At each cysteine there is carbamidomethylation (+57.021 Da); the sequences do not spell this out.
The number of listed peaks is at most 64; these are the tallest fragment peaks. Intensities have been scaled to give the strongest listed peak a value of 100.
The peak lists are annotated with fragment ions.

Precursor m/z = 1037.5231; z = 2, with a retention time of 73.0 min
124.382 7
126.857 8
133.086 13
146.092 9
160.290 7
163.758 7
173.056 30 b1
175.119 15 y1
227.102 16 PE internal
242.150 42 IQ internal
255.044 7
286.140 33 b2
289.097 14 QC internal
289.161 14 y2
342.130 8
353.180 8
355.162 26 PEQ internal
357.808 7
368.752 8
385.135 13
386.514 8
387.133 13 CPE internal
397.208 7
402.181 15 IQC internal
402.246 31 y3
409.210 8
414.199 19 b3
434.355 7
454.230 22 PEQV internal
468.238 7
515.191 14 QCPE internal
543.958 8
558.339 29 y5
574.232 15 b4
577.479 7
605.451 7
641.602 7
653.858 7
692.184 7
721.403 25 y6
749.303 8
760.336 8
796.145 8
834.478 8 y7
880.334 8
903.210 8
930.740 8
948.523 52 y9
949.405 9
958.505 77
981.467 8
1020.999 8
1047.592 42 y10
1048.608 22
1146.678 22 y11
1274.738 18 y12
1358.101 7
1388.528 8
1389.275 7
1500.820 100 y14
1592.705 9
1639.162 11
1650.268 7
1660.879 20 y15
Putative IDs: {"(+43.01)-EIQCPEQVVGGIYGVLNR": 0.99}
Modified residues: carbamylation on the N-terminus
Chemical formula: C89H144N26O29S
Error: +0.2 ppm
From protein: Elongation factor 2 (EEF2, P13639)
Protein's organism: Homo sapiens
Observed mass: 2073.032 Da
Order taken from the database: P5-E6, G14-V15

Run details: Sample: Homo sapiens. Experimental condition: clinical group: histologically normal; time: adult; material: monocytes; extract: basic reversed-phase peptide fractionation; method: basic reversed-phase fractionation, LTQ Orbitrap Elite; fraction: 20. Fragmentation = HCD.